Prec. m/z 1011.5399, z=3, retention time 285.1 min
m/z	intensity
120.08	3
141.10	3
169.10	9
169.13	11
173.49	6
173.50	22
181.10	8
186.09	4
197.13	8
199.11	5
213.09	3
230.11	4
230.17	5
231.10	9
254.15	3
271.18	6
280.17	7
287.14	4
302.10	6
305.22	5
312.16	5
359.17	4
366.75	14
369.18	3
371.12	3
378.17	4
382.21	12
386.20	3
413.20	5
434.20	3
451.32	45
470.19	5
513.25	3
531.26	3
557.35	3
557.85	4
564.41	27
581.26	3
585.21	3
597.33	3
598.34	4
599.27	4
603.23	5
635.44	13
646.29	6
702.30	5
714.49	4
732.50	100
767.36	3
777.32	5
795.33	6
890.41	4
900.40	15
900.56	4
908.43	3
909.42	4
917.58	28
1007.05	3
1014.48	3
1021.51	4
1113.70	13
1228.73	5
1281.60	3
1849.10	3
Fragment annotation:
- y1 +K(tmtpro), 451.32
- y2 +L, 564.41
- y3 +A, 635.44
- y4 +P, 732.50
- y4(2+), 366.75
- y6 +GQ, 917.58
- y8 +PV, 1113.70
- y8(2+), 557.35
- y9 +D, 1228.73
- b2 +TE, 231.10
- b3 +F, 378.17
- b7, 795.33
- b8 +I, 908.43
- b9 +L, 1021.51
- y4-H2O, 714.49
- y6-NH3, 900.56
- b2-H2O, 213.09
- b6-H2O, 646.29
- b7-H2O, 777.32
- b8-H2O, 890.41
- int PA-CO, 141.10
- int PA, 169.10
- int PV-CO, 169.13
- int PT-H2O, 181.10
- int QG, 186.09
- int PV, 197.13
- int PT, 199.11
- int TQ, 230.11
- int PVG, 254.15
- int TQG, 287.14
- int VDP, 312.16
- int DPVG, 369.18
- int PVGQ, 382.21
- int FTQG, 434.20
- F immonium, 120.08
- cleaved tag, 305.22
- y8(2+) M+1, 557.85
Best match: TEFTQGMILPTVNGESVDPVGQPALK(tmtpro)
Probability: 90%
Molecular formula: C128[13C]7H219N31[15N]2O43S
Calculated mass: 3031.5861 Da
Precursor error: +3.9 ppm
Intensity explained: 74%
Cleavages seen: 12 of 25
Species: Mus musculus
Precursor neutral mass: 3031.598 Da
Residues whose order the peaks leave open: T1-E2, T4-M7, P10-V17, P19-V20, G21-Q22

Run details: Derived from Mus musculus. Digested with trypsin. The peptide ions were fragmented by HCD; the mass spectrometer was Orbitrap Fusion.